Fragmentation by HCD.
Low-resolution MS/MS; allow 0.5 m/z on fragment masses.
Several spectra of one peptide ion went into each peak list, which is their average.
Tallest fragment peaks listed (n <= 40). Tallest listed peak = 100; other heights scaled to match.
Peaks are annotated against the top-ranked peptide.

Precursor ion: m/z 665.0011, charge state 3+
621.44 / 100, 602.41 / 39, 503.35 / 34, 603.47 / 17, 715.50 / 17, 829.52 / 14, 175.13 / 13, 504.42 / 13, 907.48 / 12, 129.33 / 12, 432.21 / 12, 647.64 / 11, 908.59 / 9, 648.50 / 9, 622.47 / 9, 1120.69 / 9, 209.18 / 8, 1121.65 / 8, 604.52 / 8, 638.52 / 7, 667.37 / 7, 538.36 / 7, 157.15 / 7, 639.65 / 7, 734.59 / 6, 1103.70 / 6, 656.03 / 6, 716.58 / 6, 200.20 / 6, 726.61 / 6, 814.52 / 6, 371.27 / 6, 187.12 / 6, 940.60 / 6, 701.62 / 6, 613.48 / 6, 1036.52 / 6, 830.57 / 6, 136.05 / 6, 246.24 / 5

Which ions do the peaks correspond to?
* 175.13 = y1
* 246.24 = y2
* 432.21 = y3
* 503.35 = y4
* 504.42 = y4+i
* 538.36 = b5
* 602.41 = y5
* 603.47 = y5+i
* 715.50 = y6
* 716.58 = y6+i
* 829.52 = y7
* 830.57 = y7+i
* 907.48 = b9
* 940.60 = y8-NH3
* 1036.52 = b10

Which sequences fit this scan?
AIDHTQPSGEQNLVAWAR (99%)